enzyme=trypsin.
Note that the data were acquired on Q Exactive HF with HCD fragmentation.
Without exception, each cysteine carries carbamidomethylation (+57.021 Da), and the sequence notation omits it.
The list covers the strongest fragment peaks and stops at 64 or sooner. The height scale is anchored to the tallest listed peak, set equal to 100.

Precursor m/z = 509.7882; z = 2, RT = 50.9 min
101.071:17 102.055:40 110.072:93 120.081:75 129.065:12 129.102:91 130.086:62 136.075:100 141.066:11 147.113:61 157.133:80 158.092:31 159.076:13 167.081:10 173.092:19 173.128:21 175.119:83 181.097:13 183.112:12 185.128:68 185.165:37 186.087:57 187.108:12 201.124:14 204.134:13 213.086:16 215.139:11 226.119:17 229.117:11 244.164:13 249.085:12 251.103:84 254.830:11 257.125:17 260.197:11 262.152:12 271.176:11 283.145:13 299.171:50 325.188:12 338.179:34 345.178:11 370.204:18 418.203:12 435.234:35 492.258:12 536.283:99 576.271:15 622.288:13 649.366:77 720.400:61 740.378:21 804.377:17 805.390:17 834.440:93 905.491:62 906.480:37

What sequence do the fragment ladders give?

Precursor m/z 509.7882, charge 2+, neutral mass 1017.562 Da.

y ladder as read from the C-terminus, with water plus a proton (19.018) as the base:
y1 175.119: +156.101 = R
y2 338.179: +163.060 = Y
y3 435.234: +97.055 = P
y4 536.283: +101.049 = T
y5 649.366: +113.083 = L/I
y6 720.400: +71.034 = A
y7 834.440: +114.040 = N
y8 905.491: +71.051 = A
What is left from the last y ion to MH+: 113.08 = L/I

b series, read from the N-terminus, starting from a proton (1.007):
b2 185.128: +184.121 = a gap that could be A + L/I
b3 299.171: +114.043 = N
b4 370.204: +71.033 = A

Peptide: IANAITPYR | calculated mass: 1017.561 Da. Telling L from I takes more than these masses.

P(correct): 99%
Marked peaks:
136.075: Y immonium
157.133: a2
158.092: y1-NH3
175.119: y1
185.128: b2
186.087: internal AN
215.139: internal IT
257.125: internal ANA
271.176: a3
299.171: b3
325.188: y5++
338.179: y2
370.204: b4
418.203: y3-NH3
435.234: y3
536.283: y4
649.366: y5
720.400: y6
834.440: y7
905.491: y8